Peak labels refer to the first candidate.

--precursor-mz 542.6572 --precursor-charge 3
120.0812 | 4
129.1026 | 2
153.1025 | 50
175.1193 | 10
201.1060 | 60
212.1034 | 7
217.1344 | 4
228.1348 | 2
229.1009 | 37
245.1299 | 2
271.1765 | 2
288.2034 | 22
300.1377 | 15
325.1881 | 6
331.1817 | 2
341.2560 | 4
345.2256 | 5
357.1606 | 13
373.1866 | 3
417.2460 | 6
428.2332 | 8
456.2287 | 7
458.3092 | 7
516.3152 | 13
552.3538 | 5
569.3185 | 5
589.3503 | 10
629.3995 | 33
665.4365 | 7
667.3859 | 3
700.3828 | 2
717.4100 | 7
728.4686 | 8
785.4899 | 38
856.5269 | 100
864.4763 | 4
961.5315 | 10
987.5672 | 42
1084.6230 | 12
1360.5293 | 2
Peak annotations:
| m/z | ion |
|---|---|
| 175.12 | y1 |
| 288.20 | y2 |
| 589.35 | y4 |
| 717.41 | y5 |
| 864.48 | y6 |
| 961.53 | y7 |
| 341.26 | b3 |
| 552.35 | b5 |
| 665.44 | b6 |
| 271.18 | y2-NH3 |
| 700.38 | y5-NH3 |
| 120.08 | imm. F |
First choice: KLVPNIPFQM[+57.0215]LLR
Probability: 55%

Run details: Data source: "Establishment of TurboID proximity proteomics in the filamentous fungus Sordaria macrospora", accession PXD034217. Biological source: Sordaria macrospora. Recorded for this sample: material: mycelium; medium: Sordaria Westergaard's medium with 50 nM biotin and 40 mg/L arginine; time: 4 days growth; treatment: biotin boost 10 µM, 30 min; extract: biotin affinity purification (Strep-Tactin). The sample was digested using trypsin. The data come from Q Exactive HF. Processing: isotope clusters collapsed and converted to charge 1; other peaks left as measured.